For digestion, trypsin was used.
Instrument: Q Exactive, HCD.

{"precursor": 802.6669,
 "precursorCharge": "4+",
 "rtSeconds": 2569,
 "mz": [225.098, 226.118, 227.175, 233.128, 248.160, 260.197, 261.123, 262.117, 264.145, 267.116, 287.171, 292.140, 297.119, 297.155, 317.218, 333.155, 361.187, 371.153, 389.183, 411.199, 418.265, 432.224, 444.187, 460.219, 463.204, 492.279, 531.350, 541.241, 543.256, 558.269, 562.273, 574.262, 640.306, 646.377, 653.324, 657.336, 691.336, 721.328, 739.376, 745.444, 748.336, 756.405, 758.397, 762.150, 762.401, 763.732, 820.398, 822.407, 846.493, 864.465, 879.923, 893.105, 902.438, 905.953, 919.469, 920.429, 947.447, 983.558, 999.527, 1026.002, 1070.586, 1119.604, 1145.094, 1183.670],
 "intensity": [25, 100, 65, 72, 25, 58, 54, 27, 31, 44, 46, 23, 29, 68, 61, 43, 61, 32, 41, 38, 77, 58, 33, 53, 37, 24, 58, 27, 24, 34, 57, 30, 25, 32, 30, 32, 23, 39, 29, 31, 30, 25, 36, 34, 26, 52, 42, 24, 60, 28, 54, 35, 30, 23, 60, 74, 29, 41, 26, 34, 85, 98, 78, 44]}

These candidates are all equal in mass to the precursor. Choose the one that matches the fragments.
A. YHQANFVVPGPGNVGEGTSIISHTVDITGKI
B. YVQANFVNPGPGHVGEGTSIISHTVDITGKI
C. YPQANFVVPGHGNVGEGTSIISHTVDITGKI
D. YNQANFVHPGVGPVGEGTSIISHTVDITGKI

Option C: YPQANFVVPGHGNVGEGTSIISHTVDITGKI. Series b and y, matched ions: 15 for A, 15 for B, 24 for C and 14 for D.

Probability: 99%
Fragment ions:
ion	m/z
int SH	225.098
int PQ	226.118
int II	227.175
a2	233.128
y2	260.197
b2	261.123
int NF	262.117
int TGK	287.171
int PGH	292.140
int PQA	297.155
y3	317.218
int ANF	333.155
a3	361.187
b3	389.183
int PQAN	411.199
y4	418.265
a4	432.224
b4	460.219
int PGHGN	463.204
y9^2	492.279
y5	531.350
int PQANF	558.269
int PGHGNV	562.273
b5	574.262
y6	646.377
int PQANFV	657.336
b13^2	691.336
b6	721.328
y7	745.444
y23^3	763.732
b7	820.398
y8	846.493
y17^2	864.465
b26^3	893.105
b8-NH3	902.438
b8	919.469
b19-H2O^2	947.447
y9	983.558
y20^2	999.527
y10	1070.586
y23^2	1145.094
y11	1183.670